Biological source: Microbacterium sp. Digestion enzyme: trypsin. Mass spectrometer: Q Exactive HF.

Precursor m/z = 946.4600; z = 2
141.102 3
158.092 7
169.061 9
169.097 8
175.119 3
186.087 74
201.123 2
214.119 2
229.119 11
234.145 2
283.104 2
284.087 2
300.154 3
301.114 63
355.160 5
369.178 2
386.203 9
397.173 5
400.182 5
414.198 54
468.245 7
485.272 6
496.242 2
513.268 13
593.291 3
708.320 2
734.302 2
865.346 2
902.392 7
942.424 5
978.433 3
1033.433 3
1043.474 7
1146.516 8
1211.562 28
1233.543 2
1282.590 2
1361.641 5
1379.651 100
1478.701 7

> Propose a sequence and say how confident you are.
NADLVPAPATSFDDMISK
Match confidence: near certain
Next best: none close

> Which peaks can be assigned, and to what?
[(141.102, "internal PA-CO"), (158.092, "a2+"), (169.061, "b2-NH3+"), (169.097, "internal PA"), (186.087, "b2+"), (201.123, "internal IS"), (229.119, "internal DL"), (234.145, "y2+"), (283.104, "b3-H2O+"), (284.087, "b3-NH3+"), (300.154, "internal ADL"), (301.114, "b3+"), (386.203, "a4+"), (397.173, "b4-NH3+"), (414.198, "b4+"), (485.272, "a5+"), (496.242, "b5-NH3+"), (513.268, "b5+"), (593.291, "y5+"), (708.320, "y6+"), (942.424, "y8+"), (1043.474, "y9+"), (1211.562, "y11+"), (1282.590, "y12+"), (1361.641, "y13-H2O+"), (1379.651, "y13+"), (1478.701, "y14+")]